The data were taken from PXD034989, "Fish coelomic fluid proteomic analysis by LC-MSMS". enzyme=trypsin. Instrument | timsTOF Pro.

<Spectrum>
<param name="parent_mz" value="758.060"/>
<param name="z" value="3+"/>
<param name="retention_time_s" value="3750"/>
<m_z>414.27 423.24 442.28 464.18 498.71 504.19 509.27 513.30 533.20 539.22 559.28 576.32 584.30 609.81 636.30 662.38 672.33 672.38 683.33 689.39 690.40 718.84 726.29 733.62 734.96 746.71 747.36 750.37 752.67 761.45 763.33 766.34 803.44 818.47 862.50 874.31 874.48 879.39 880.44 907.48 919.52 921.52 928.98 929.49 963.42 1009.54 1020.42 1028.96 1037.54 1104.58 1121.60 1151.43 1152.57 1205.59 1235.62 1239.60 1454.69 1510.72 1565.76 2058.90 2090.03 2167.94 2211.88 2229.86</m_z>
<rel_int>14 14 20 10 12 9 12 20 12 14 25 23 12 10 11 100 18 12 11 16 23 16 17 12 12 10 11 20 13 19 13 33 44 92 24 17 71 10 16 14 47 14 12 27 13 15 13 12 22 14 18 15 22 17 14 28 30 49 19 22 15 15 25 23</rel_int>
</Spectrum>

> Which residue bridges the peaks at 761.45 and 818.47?
The interval measures 57.02 and matches glycine (G), residue mass 57.02.

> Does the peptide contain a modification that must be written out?
None.

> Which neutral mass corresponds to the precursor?
Taking the proton mass 1.00728 off the m/z and then multiplying by 3 gives 2271.158 Da.

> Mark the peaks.
414.27 (y4+), 662.38 (y6+), 761.45 (y7+), 818.47 (y8+), 919.52 (y9+), 1235.62 (y12+), 576.32 (b5+), 689.39 (b6+), 803.44 (b8+), 874.48 (b9+), 1037.54 (b10+), 1152.57 (b11+), 1239.60 (b12+), 1454.69 (b14+), 609.81 (y12-NH3++), 1565.76 (y16-H2O+), 559.28 (b5-NH3+), 718.84 (b14-H2O++), 747.36 (b15-H2O++), 1009.54 (a10+)

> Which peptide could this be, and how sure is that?
KVFSNIGGAYDSNTGVFTAPVK (confidence 99%)

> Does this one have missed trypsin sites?
missed=1; after K1.

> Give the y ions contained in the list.
y4, y6, y7, y8, y9 and y12.

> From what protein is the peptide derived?
Complement C1q-like protein 4 (LOC113119799, A0A6P6RIG3, Carassius auratus), residues 106 to 127.

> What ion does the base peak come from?
m/z 662.38 represents y6+, namely the last 6 residues (FTAPVK), charge 1+.